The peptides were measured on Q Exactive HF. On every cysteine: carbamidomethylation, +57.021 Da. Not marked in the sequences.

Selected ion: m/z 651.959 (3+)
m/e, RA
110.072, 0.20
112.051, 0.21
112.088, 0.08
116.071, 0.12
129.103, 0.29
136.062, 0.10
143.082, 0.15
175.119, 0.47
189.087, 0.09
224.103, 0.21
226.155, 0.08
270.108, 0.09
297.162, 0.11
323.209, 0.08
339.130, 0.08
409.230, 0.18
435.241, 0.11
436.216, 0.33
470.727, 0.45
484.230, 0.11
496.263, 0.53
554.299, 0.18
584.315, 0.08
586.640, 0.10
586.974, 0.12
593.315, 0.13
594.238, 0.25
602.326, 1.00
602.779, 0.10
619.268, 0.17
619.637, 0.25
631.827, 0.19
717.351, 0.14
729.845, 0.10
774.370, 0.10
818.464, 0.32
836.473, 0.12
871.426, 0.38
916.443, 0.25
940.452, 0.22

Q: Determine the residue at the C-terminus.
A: The residue is arginine (R).

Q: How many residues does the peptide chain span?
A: 17 residues long.

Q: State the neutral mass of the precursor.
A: A neutral mass of 1952.855 Da follows from (m/z − 1.00728) × 3.

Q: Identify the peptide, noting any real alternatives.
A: AANRT(+79.97)PPKS(+79.97)PGDPSKDR
Conf.: 99%

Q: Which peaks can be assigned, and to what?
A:
* 112.09 = Imm-R-NH3
* 143.08 = b(2)
* 175.12 = y(1)
* 226.16 = internal-PK
* 270.11 = internal-PGD
* 297.16 = b(6)-H3PO4++
* 323.21 = internal-PPK
* 436.22 = y(8)++
* 470.73 = y(9)-H3PO4++
* 496.26 = b(5)-H3PO4
* 584.32 = y(5)-H2O
* 593.32 = b(6)-H3PO4
* 594.24 = b(5)
* 602.33 = y(5)
* 631.83 = y(12)-H3PO4++
* 717.35 = y(6)
* 774.37 = y(7)
* 818.46 = b(8)-H3PO4
* 871.43 = y(8)
* 916.44 = b(8)
* 940.45 = y(9)-H3PO4

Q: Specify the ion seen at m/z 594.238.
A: At m/z 594.238 the ion is b(5), which denotes the first 5 residues (AANRT), charge 1+.

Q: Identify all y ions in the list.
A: y1, y5, y6, y7 and y8.

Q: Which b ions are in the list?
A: b2, b5 and b8.

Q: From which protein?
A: Tubulin polymerization-promoting protein (TPPP, O94811), residues 10 to 26.